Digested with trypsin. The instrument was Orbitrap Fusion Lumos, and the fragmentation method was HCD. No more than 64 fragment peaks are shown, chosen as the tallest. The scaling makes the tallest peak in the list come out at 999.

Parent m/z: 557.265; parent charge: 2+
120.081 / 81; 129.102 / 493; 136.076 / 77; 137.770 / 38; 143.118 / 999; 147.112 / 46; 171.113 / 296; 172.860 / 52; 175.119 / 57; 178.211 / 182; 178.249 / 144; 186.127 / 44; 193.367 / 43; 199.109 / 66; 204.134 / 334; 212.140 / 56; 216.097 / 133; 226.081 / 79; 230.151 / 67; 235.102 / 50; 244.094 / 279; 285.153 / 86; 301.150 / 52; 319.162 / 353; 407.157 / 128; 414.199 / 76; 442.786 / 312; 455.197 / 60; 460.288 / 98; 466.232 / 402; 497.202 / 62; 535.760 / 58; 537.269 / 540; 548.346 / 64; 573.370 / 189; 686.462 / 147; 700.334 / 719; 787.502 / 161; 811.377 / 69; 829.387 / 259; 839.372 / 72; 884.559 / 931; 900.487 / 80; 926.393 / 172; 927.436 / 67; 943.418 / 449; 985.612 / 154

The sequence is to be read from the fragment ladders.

The neutral mass of the precursor (m/z 557.265, 2+) is 1112.515 Da.

Start at 19.018 (water plus a proton) and follow the y series from the C-terminus:
y1 147.112: +128.094 = K
y2 204.134: +57.022 = G
y3 319.162: +115.028 = D
y4 466.232: +147.070 = F
y5 537.269: +71.037 = A
y6 700.334: +163.065 = Y
y7 829.387: +129.053 = E
y8 943.418: +114.031 = N
From the last y ion to the whole peptide (MH+): 170.10 = tentatively A + V, or G + L/I, order unknown

b ions in order from the N-terminus, measured from a proton (1.007):
b2 171.113: +170.106 = tentatively A + V, or G + L/I, order unknown
b3 285.153: +114.040 = N
b4 414.199: +129.046 = E

The steps fix [170.106]NEYAFDGK, where a mass stands for residues that they leave open.

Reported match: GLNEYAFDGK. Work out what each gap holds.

GL weighs 170.106, for the gap of 170.106.
Total: 1112.514 Da calculated, 1112.515 Da from the precursor.

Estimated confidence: confident, 99%
Interpreted peaks: 120.081 (F immonium), 129.102 (y_1-18), 136.076 (Y immonium), 143.118 (a_2), 147.112 (y_1), 171.113 (b_2), 204.134 (y_2), 216.097 (internal NE-28), 226.081 (internal NE-18), 244.094 (internal NE), 285.153 (b_3), 301.150 (y_3-18), 319.162 (y_3), 407.157 (internal NEY), 414.199 (b_4), 466.232 (y_4), 497.202 (internal YAFD), 537.269 (y_5), 700.334 (y_6), 811.377 (y_7-18), 829.387 (y_7), 926.393 (y_8-17), 943.418 (y_8)